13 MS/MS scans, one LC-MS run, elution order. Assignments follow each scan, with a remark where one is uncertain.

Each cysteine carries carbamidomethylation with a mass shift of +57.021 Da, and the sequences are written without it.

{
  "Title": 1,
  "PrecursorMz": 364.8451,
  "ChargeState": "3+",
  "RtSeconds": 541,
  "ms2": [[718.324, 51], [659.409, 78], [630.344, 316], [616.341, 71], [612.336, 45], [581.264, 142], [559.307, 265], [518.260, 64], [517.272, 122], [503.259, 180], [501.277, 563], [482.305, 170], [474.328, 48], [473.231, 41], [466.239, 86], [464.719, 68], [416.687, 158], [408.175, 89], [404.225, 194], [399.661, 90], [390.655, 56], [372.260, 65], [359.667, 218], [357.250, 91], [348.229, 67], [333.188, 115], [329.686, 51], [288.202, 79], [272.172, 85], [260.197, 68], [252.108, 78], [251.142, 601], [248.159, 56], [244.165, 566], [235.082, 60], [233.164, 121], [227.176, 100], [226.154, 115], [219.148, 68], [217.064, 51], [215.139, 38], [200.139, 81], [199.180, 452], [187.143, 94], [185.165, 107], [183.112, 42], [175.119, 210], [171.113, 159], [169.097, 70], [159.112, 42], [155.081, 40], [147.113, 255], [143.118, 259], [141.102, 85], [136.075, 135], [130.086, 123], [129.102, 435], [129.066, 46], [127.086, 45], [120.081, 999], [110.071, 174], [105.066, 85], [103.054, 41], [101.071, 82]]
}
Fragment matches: 101.07 -> imm Q; 110.07 -> imm H; 120.08 -> imm F; 136.08 -> imm Y; 175.12 -> y1+; 233.16 -> a2+; 359.67 -> y5++; 408.18 -> y6-NH3++; 416.69 -> y6++; 464.72 -> y7-NH3++; 466.24 -> y3+; 473.23 -> y7++; 581.26 -> y4+; 718.32 -> y5+
Leading candidate: FINHDQYR (very strong, 99%)

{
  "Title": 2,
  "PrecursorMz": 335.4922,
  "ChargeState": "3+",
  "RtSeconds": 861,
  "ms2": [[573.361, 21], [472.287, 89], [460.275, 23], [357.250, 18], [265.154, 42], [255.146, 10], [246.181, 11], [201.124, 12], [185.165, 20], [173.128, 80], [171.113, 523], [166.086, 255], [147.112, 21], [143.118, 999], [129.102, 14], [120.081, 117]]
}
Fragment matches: 120.08 -> imm F
Leading candidate: FMELHGDR (weak, 60%)

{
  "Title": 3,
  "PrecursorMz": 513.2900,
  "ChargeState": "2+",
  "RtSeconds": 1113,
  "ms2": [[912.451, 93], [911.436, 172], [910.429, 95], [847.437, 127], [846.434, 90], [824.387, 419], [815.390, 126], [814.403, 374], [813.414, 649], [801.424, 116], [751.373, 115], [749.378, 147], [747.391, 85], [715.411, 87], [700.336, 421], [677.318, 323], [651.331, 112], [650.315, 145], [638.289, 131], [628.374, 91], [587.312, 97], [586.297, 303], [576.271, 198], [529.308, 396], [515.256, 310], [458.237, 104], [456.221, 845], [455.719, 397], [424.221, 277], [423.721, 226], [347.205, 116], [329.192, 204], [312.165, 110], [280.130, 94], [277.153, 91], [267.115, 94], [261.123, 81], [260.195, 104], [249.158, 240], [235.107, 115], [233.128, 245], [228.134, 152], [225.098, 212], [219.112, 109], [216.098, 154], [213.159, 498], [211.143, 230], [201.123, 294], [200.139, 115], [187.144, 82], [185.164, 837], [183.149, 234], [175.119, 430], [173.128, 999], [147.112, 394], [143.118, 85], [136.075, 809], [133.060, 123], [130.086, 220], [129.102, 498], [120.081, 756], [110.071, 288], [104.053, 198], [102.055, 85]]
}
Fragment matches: 102.06 -> imm E; 175.12 -> y1+; 185.16 -> a2+; 213.16 -> b2+; 458.24 -> y4+; 515.26 -> y5+; 586.30 -> y6+; 700.34 -> y7+; 813.41 -> y8+
Leading candidate: LVLNAGGPER (very strong, 99%)

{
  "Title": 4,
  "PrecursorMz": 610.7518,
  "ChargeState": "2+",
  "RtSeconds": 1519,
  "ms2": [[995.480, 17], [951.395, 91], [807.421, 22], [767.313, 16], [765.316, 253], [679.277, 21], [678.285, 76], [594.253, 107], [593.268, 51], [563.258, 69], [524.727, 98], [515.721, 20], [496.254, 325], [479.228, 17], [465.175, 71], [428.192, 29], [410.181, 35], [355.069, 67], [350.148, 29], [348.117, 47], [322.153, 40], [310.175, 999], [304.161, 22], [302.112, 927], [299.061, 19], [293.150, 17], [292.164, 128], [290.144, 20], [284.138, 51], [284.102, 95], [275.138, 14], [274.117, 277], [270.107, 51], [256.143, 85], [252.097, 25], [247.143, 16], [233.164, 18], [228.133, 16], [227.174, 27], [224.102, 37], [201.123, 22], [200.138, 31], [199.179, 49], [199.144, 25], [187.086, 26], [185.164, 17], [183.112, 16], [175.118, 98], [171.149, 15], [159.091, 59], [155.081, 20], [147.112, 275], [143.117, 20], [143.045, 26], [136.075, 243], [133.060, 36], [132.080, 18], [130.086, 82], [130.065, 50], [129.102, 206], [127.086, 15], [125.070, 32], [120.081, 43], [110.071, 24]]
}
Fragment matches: 159.09 -> imm W; 175.12 -> y1+; 252.10 -> b3-H2O+; 270.11 -> b3+; 290.14 -> y2+; 515.72 -> y8-H2O++; 524.73 -> y8++; 563.26 -> y4+; 678.29 -> y5+; 765.32 -> y6+; 951.40 -> y7+
Leading candidate: DGPWSDCIDR (strong, 90%)

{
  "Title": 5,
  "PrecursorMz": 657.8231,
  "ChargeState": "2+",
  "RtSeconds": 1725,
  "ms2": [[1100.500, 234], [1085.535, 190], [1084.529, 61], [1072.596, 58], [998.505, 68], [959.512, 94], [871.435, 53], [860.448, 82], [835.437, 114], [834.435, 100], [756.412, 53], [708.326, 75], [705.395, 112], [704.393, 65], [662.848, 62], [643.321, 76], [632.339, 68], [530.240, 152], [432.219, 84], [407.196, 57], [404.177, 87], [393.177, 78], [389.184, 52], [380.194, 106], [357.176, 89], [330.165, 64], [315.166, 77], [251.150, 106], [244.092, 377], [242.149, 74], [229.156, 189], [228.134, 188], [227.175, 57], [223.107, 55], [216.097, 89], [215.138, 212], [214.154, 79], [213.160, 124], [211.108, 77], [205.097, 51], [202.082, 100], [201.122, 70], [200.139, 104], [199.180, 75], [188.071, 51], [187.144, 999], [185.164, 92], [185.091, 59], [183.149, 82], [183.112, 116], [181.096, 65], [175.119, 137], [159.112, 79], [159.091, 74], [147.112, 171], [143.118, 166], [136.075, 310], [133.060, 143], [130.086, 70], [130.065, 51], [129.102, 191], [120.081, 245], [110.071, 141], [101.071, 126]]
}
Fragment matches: 110.07 -> imm H; 129.10 -> y1-H2O+; 130.09 -> y1-NH3+; 147.11 -> y1+; 187.14 -> a2+; 215.14 -> b2+; 330.17 -> b3+; 393.18 -> y3+; 530.24 -> y4+; 643.32 -> y5+; 756.41 -> y6+; 871.44 -> y7+; 1100.50 -> y9+
Leading candidate: TIDNDILHMDK (very strong, 99%)
Looks chimeric with: DQIVDLTVGNNK/2 at m/z 658.35, with 244.09 -> b2+; 357.18 -> b3+; 432.22 -> y4+; 632.34 -> y6+; 860.45 -> y8+; 959.51 -> y9+; 1072.60 -> y10+

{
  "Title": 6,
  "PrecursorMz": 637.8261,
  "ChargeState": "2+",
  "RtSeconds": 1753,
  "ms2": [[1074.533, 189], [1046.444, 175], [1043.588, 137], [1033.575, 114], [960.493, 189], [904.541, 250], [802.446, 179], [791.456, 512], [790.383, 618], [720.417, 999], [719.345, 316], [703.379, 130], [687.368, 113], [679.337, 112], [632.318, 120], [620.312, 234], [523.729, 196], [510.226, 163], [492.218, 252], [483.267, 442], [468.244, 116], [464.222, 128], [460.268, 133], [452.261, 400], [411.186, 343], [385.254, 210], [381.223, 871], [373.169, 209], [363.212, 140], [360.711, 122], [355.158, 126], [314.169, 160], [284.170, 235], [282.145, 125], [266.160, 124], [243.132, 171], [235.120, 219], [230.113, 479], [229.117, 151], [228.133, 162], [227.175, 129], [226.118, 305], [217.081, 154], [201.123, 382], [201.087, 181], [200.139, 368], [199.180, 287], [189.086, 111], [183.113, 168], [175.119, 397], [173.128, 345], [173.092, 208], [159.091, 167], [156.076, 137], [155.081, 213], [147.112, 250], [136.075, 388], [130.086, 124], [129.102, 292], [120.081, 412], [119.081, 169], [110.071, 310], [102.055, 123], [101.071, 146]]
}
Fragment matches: 159.09 -> imm W; 173.13 -> a2+; 175.12 -> y1+; 183.11 -> b2-H2O+; 201.12 -> b2+; 355.16 -> b4-NH3+; 460.27 -> y3+; 468.24 -> b5-NH3+; 632.32 -> y5+; 719.35 -> y6+; 790.38 -> y7+; 960.49 -> y9+; 1074.53 -> y10+
Leading candidate: VTNGLASGDWVR (very strong, 99%)

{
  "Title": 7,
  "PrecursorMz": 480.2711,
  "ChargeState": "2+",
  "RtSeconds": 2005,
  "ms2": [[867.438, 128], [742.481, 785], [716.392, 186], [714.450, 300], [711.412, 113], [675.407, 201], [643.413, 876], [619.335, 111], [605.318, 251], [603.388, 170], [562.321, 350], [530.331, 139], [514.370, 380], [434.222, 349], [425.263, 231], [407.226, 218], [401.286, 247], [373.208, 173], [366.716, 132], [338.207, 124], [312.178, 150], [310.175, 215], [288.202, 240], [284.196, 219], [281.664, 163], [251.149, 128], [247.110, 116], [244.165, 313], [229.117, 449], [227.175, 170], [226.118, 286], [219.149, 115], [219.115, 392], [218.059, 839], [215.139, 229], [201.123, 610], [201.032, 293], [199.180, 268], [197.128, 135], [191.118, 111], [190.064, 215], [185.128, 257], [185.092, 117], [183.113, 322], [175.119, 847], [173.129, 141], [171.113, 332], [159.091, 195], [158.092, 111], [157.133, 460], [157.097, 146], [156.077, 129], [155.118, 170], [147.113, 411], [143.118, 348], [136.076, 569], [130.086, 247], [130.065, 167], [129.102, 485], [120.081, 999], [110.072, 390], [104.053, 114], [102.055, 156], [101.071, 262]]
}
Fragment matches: 102.06 -> imm E; 158.09 -> y1-NH3+; 175.12 -> y1+; 190.06 -> a2+; 218.06 -> b2+; 288.20 -> y2+; 401.29 -> y3+; 514.37 -> y4+; 643.41 -> y5+; 742.48 -> y6+
Leading candidate: GCVELLIR (very strong, 99%)

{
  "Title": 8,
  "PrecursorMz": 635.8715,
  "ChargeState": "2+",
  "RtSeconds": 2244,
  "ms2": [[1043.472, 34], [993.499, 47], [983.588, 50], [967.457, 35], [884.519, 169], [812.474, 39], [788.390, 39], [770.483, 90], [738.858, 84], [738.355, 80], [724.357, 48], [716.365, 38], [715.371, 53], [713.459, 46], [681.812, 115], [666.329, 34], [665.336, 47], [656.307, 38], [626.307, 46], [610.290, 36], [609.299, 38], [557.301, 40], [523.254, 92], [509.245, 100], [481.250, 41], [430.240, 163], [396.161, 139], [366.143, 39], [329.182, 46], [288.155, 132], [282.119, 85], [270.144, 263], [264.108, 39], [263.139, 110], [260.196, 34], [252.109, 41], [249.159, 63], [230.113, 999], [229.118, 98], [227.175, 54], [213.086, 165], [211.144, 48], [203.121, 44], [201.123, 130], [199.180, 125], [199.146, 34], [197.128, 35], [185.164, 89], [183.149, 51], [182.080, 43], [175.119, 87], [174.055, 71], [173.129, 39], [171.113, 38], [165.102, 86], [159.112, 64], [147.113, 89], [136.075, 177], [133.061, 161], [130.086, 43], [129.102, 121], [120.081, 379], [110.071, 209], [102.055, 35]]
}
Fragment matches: 129.10 -> y1-H2O+; 130.09 -> y1-NH3+; 147.11 -> y1+; 260.20 -> y2+; 270.14 -> b3-H2O+; 288.16 -> b3+; 713.46 -> y7+; 770.48 -> y8+; 884.52 -> y9+; 983.59 -> y10+
Leading candidate: SSLVNGPTAALLK (strong, 90%)

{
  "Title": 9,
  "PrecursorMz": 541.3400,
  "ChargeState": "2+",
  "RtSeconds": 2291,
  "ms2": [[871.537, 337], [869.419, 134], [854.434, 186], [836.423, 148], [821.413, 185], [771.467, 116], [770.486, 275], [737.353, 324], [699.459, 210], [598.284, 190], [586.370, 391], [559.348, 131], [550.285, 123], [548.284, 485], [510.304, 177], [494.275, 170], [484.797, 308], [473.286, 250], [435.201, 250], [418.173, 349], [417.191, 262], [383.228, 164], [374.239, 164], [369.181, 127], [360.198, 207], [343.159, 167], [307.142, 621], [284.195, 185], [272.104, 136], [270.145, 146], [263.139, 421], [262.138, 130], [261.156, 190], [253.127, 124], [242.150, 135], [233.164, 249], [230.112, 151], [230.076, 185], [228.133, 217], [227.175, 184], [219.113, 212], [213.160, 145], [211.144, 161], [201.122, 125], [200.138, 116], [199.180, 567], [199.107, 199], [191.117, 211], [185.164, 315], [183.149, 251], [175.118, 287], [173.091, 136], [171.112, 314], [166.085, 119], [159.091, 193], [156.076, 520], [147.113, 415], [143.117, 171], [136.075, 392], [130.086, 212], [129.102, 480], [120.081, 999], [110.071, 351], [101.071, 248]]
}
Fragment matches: 101.07 -> imm Q; 175.12 -> y1+; 183.15 -> a2+; 211.14 -> b2+; 284.20 -> a3+; 360.20 -> y3+; 383.23 -> b4+; 473.29 -> y4+; 484.80 -> y9++; 586.37 -> y5+; 770.49 -> y7+; 871.54 -> y8+
Leading candidate: LPTAILIGQR (very strong, 99%)

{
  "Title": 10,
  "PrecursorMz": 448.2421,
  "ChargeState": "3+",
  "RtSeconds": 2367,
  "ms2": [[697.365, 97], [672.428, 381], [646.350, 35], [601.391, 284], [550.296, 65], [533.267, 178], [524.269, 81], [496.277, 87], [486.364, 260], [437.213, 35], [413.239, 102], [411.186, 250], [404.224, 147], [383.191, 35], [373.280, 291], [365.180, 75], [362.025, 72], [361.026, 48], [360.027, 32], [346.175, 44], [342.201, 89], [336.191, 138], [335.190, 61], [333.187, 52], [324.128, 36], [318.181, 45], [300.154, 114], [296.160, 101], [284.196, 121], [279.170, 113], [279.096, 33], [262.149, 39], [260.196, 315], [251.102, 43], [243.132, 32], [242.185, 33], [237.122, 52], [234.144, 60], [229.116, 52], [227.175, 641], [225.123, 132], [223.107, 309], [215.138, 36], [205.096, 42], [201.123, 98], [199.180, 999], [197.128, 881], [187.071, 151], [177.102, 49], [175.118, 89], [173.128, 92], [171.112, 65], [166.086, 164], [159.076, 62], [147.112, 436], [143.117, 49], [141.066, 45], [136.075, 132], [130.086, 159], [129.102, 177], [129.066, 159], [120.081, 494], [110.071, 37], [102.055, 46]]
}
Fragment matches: 102.06 -> a1+; 110.07 -> imm H; 120.08 -> imm F; 175.12 -> y1+; 324.13 -> b3+; 333.19 -> y3+; 404.22 -> y4+; 437.21 -> b4+; 533.27 -> y5+; 550.30 -> b5+; 646.35 -> y6+; 697.37 -> b6+
Leading candidate: EHGLLFLEASAR (strong, 90%)

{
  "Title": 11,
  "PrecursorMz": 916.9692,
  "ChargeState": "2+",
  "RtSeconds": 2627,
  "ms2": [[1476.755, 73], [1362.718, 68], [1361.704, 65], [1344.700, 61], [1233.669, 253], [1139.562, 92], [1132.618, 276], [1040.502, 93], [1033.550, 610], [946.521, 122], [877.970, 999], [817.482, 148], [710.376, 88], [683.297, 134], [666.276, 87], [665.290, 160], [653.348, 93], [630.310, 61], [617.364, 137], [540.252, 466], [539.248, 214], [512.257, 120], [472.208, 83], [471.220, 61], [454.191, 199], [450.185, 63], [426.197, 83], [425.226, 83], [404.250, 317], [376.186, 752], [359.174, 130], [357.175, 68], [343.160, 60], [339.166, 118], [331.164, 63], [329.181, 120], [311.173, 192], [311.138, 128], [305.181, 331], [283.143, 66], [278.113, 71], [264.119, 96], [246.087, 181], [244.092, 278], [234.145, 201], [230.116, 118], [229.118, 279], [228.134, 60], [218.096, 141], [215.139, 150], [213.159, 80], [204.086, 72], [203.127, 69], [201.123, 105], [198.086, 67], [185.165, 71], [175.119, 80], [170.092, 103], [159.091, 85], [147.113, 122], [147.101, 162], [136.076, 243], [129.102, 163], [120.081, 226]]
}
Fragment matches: 129.10 -> y1-H2O+; 147.11 -> y1+; 228.13 -> GGL internal; 234.15 -> y2+; 244.09 -> b3+; 305.18 -> y3+; 329.18 -> a4+; 339.17 -> b4-H2O+; 343.16 -> GGLD internal; 357.18 -> b4+; 404.25 -> y4+; 454.19 -> b5-H2O+; 472.21 -> b5+; 617.36 -> y6+; 683.30 -> b7-H2O+; 817.48 -> y8+; 946.52 -> y9+; 1033.55 -> y10+; 1132.62 -> y11+; 1233.67 -> y12+; 1344.70 -> y13-NH3+; 1476.76 -> y14+
Leading candidate: EGGLDQTVSETVNVVASK (very strong, 99%)

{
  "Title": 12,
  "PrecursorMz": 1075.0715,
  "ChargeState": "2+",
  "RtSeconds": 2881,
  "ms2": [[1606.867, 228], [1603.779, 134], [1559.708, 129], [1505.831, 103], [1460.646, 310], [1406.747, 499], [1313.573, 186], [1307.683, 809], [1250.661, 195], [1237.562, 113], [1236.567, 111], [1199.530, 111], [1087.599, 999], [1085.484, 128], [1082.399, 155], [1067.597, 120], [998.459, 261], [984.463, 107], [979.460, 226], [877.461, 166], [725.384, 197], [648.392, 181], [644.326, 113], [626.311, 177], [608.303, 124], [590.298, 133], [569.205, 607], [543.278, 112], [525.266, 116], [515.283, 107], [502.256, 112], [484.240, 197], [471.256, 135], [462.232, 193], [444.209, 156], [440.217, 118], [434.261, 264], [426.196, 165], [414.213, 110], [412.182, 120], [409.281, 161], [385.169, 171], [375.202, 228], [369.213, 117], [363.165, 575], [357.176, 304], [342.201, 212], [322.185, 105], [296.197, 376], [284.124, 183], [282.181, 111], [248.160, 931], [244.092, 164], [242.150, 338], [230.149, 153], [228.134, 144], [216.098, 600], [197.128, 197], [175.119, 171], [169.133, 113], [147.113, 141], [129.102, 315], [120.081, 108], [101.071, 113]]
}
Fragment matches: 101.07 -> imm Q; 129.10 -> y1-H2O+; 147.11 -> y1+; 228.13 -> LGG internal; 230.15 -> y2-H2O+; 242.15 -> b2+; 244.09 -> QD internal; 248.16 -> y2+; 357.18 -> b3+; 426.20 -> b4-H2O+; 434.26 -> y4+; 440.22 -> PLGGD internal; 444.21 -> b4+; 515.28 -> a5+; 525.27 -> b5-H2O+; 543.28 -> b5+; 626.31 -> b6-H2O+; 644.33 -> b6+; 648.39 -> y6+; 725.38 -> b7-H2O+; 877.46 -> y9+; 1087.60 -> y11+; 1250.66 -> y12+; 1307.68 -> y13+; 1406.75 -> y14+; 1505.83 -> y15+; 1606.87 -> y16+
Leading candidate: LQDSVTVVGYPLGGDTISVTK (very strong, 99%)
Looks chimeric with: SQFVQVFNNSPDETAYFR/2 at m/z 1075.00, with 175.12 -> y1+; 216.10 -> b2+; 322.19 -> y2+; 363.17 -> b3+; 462.23 -> b4+; 998.46 -> y8+; 1085.48 -> y9+; 1199.53 -> y10+; 1313.57 -> y11+; 1460.65 -> y12+; 1559.71 -> y13+

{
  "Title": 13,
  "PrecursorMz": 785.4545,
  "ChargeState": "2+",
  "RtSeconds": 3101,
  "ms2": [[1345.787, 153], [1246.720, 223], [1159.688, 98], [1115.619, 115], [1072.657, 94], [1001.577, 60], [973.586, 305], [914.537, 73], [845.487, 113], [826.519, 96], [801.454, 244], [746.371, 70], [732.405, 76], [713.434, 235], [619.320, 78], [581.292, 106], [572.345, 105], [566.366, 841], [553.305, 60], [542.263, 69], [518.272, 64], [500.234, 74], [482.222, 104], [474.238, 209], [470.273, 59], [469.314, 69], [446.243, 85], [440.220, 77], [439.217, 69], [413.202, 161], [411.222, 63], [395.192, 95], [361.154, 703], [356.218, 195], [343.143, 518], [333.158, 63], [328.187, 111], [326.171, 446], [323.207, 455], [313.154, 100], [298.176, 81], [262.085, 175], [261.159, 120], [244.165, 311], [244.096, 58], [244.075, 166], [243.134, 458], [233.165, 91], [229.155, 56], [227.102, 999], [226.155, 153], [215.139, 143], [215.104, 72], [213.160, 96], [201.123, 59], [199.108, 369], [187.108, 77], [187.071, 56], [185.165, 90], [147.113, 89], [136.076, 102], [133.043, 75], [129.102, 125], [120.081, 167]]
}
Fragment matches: 129.10 -> y1-H2O+; 147.11 -> y1+; 201.12 -> y2-NH3+; 215.14 -> a2+; 243.13 -> b2+; 356.22 -> b3+; 518.27 -> y5+; 619.32 -> y6+; 732.41 -> y7+; 845.49 -> y8+; 1001.58 -> y10+; 1115.62 -> y11+
Leading candidate: LELVNGVILTGGWAK (strong, 90%)

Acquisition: Source species: Arabidopsis thaliana. Anthers at flower stages 12-15 were collected; proteins were immunoprecipitated via the FLAG or GFP tag and analysed by LC-MS/MS on an LTQ instrument. Proteins were digested with trypsin. Instrument = LTQ; fragmentation = HCD.